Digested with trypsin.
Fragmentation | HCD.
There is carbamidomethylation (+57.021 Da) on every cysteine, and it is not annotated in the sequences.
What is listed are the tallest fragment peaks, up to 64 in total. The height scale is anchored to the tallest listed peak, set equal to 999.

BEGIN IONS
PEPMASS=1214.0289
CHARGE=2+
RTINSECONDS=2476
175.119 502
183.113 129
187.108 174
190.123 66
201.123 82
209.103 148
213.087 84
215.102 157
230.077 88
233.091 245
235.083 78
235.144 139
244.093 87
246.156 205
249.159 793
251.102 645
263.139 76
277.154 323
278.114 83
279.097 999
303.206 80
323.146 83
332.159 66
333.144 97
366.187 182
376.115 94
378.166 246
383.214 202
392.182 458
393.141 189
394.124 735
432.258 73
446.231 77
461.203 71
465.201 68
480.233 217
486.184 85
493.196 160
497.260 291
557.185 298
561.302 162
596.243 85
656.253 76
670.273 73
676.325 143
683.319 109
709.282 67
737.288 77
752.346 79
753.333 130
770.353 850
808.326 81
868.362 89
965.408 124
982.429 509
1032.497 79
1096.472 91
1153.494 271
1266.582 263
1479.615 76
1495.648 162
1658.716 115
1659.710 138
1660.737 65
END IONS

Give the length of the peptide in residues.
It has 21 residues.

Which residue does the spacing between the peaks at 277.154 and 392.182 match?
The two peaks differ by 115.028; this matches aspartate (D), residue mass 115.027.

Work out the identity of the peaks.
175.119 (y1), 187.108 (int. DV-CO), 209.103 (int. HA), 213.087 (int. PD), 215.102 (int. DV), 230.077 (int. ND), 235.144 (int. VY-CO), 244.093 (int. EN), 246.156 (y2), 249.159 (a2), 251.102 (int. YD-CO), 263.139 (int. VY), 277.154 (b2), 278.114 (int. YN), 279.097 (int. YD), 323.146 (int. NHA), 366.187 (y3-NH3), 378.166 (int. YDV), 383.214 (y3), 392.182 (b3), 393.141 (int. YND), 394.124 (int. DYD), 480.233 (y4-NH3), 486.184 (int. PDSGE), 497.260 (y4), 557.185 (int. YDYD), 670.273 (b5), 683.319 (y6), 752.346 (y7-H2O), 753.333 (y7-NH3), 770.353 (y7), 868.362 (y8-NH3), 965.408 (y9-NH3), 982.429 (y9), 1096.472 (y10), 1153.494 (y11), 1266.582 (y12), 1495.648 (y14), 1658.716 (y15), 1659.710 (y15 iso1)

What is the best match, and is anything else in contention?
#1 IYDYDVYNDLGNPDSGENHAR, probability 99%

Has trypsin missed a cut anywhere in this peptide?
It has none.

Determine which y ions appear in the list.
y1, y2, y3, y4, y6, y7, y9, y10, y11, y12, y14 and y15.